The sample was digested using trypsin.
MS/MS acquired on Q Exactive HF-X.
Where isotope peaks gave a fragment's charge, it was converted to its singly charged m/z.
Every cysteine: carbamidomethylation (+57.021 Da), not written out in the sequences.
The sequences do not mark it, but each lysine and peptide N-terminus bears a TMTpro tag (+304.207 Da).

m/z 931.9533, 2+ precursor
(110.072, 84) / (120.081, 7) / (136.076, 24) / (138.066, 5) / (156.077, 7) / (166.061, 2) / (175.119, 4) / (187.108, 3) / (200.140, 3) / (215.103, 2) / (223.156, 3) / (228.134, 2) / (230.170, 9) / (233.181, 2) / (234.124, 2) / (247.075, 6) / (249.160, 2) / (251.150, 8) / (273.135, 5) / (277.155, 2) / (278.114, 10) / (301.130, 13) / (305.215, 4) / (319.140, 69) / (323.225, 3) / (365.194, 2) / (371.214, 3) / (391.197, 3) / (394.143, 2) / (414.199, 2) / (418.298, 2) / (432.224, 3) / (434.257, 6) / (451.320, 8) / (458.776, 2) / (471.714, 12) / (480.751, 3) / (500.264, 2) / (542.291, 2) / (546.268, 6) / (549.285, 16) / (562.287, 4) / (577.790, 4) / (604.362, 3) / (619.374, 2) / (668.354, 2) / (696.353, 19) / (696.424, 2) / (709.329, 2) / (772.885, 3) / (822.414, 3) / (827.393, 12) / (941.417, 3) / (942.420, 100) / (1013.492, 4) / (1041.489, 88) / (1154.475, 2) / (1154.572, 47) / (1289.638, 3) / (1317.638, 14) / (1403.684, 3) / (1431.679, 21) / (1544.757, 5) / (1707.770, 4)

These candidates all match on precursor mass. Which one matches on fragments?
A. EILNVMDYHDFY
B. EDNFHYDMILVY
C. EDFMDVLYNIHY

Answer: C, EDFMDVLYNIHY. Totals of matched b and y ions: 1 for A, 2 for B and 15 for C.

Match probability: 99%
Fragment annotation: y2 +HY at 319.140, y3 +I at 432.224, y4 +N at 546.268, y5 +Y at 709.329, y6 +L at 822.414, b1 +E at 434.257, b2 +D at 549.285, b3 +F at 696.353, b4 +M at 827.393, b5 +D at 942.420, b6 +V at 1041.489, b7 +L at 1154.572, b8 +Y at 1317.638, b9 +N at 1431.679, b10 +I at 1544.757, y2-H2O at 301.130, a3 at 668.354, a6 at 1013.492, a8 at 1289.638, a9 at 1403.684, internal-DV-CO at 187.108, internal-NI-CO at 200.140, internal-DV at 215.103, internal-IH-CO at 223.156, internal-NI at 228.134, internal-MD at 247.075, internal-LY-CO at 249.160, internal-IH at 251.150, internal-LY at 277.155, internal-YN at 278.114, internal-NIH at 365.194, internal-LYN at 391.197, internal-DFM at 394.143, imm(H) at 110.072, imm(F) at 120.081, imm(Y) at 136.076, tag ion at 305.215